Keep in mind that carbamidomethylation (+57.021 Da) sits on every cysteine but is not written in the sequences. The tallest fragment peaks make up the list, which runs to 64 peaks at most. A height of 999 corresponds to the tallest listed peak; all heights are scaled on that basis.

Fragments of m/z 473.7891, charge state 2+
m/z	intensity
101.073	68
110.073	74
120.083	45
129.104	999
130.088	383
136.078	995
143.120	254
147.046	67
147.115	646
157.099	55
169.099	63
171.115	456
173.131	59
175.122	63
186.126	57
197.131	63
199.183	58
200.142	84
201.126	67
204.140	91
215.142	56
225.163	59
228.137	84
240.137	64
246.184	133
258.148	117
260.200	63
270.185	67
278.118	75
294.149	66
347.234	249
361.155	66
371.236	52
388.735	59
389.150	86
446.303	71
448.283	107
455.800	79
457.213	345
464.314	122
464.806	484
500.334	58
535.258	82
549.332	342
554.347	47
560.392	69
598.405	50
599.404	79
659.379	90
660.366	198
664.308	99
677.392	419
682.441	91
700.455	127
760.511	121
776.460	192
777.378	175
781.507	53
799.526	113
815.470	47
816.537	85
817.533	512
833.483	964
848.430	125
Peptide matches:
1) IGVQTTSLK - 99%
Molecular formula: C41H75N11O14
Theoretical neutral mass: 945.5495 Da
Error: +14.9 ppm
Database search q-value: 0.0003
Measured neutral mass: 945.564 Da
Order not shown by the fragments: none
Peaks accounted for: Q immonium (101.073); y1-H2O (129.104); y1-NH3 (130.088); a2 (143.120); y1 (147.115); int(GV) (157.099); b2 (171.115); int(SL-CO) (173.131); int(VQ-CO) (200.142); int(SL) (201.126); int(VQ) (228.137); y2 (260.200); b3 (270.185); y3 (347.234); y7^2 (388.735); y4 (448.283); y5 (549.332); y6-H2O (659.379); y6-NH3 (660.366); y6 (677.392); y7 (776.460); y8-H2O (815.470); y8 (833.483)

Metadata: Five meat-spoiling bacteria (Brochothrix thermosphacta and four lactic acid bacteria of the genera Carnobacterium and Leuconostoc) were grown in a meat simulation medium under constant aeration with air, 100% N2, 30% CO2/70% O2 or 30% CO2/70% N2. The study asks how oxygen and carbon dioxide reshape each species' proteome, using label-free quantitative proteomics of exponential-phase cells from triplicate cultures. Sample conditions: material: bacterial cells; medium: meat simulation medium; time: exponential growth phase. Enzyme: trypsin. The instrument in this experiment was Q Exactive HF-X; ions were fragmented by HCD.